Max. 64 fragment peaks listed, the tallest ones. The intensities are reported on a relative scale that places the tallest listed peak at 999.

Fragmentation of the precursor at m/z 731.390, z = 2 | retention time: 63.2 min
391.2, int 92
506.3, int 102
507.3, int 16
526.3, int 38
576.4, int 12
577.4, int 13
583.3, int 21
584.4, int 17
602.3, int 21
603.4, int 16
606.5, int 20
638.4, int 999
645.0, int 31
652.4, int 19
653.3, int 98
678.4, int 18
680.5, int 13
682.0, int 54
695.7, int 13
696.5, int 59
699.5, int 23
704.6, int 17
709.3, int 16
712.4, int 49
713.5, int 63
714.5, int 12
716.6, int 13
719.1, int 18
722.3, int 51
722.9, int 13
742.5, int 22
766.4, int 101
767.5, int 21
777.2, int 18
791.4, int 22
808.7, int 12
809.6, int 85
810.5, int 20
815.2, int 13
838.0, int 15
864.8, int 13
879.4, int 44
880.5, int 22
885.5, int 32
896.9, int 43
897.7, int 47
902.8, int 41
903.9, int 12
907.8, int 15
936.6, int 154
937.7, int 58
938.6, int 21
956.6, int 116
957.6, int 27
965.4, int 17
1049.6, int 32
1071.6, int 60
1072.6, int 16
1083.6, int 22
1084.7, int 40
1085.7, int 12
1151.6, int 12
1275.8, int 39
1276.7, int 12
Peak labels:
391.2,y_3
506.3,y_4
507.3,y_4 M+1
526.3,b_5
583.3,b_6
638.4,y_11++
653.3,y_5
682.0,y_12++
696.5,b_7
766.4,y_6
767.5,y_6 M+1
809.6,b_8
810.5,b_8 M+1
879.4,y_7
880.5,y_7 M+1
936.6,y_8
937.7,y_8 M+1
956.6,b_9
957.6,b_9 M+1
1049.6,y_9
1071.6,b_10
1072.6,b_10 M+1
1275.8,y_11
1276.7,y_11 M+1
Suggested sequence: VSPELGLIFDPM[Oxidation]K (very strong)
Formula: C67H108N14O20S; Calculated monoisotopic mass: 1460.7585 Da; Explained intensity: 72%; Neutral mass: 1460.765 Da; Order not shown by the fragments: P3-E4, P11-K13

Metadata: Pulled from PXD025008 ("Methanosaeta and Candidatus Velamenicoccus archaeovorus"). The sample: run type: fraction series; organism: Methanosaeta and Candidatus Velamenicoccus archaeovorus (enrichment culture); material: cells; medium: methanogenic medium with limonene as carbon source; fraction: gel slice 10. Protease for the digest: trypsin. Spectra were recorded on LTQ Orbitrap Velos using CID fragmentation. MS2 resolution: low (0.5 m/z tolerance).